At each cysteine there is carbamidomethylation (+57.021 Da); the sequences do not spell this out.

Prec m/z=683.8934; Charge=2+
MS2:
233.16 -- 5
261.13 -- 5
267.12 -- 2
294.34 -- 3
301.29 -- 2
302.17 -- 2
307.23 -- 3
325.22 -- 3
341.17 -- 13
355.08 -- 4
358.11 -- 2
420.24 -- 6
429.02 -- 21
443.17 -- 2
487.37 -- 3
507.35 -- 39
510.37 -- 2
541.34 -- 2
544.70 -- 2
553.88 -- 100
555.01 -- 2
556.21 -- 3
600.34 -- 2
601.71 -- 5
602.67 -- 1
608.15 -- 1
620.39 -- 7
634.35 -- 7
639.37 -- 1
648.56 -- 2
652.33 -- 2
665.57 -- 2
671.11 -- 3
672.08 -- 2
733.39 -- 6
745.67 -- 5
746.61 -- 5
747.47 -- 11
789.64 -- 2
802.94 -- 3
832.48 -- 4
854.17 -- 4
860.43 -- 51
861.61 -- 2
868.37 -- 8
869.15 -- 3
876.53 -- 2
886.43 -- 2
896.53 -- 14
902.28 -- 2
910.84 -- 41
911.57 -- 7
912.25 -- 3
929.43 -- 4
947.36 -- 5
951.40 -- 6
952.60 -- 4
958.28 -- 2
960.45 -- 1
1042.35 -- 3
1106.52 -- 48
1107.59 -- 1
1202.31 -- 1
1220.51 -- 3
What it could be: {"FLPLYILSICK": "99%"}
PTMs: only the fixed ones | Formula: C67H107N13O15S | Theoretical neutral mass: 1365.7730 Da | Mass error: -0.6 ppm | Explained intensity: 66% | Cleavages seen: 8 of 10 | Order not fixed by the main ion series: F1-L2, P3-L4
Peaks accounted for: [(233.16, "a2"), (261.13, "b2"), (307.23, "y2"), (341.17, "b3-NH3"), (420.24, "y3"), (507.35, "y4"), (553.88, "y9(2+)"), (620.39, "y5"), (634.35, "b5"), (733.39, "y6"), (747.47, "b6"), (832.48, "a7"), (860.43, "b7"), (861.61, "b7+i"), (896.53, "y7"), (929.43, "b8-H2O"), (947.36, "b8"), (1106.52, "y9"), (1107.59, "y9+i"), (1220.51, "b10")]

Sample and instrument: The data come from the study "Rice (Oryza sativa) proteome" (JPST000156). Species: Oryza sativa. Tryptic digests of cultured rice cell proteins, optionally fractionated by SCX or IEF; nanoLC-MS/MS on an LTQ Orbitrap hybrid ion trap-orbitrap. Recorded for this sample: material: undifferentiated cultured cells; extract: tryptic digest. The protease used was trypsin. What were the spectra measured on? LTQ Orbitrap. Fragment m/z values are accurate only to about 0.5.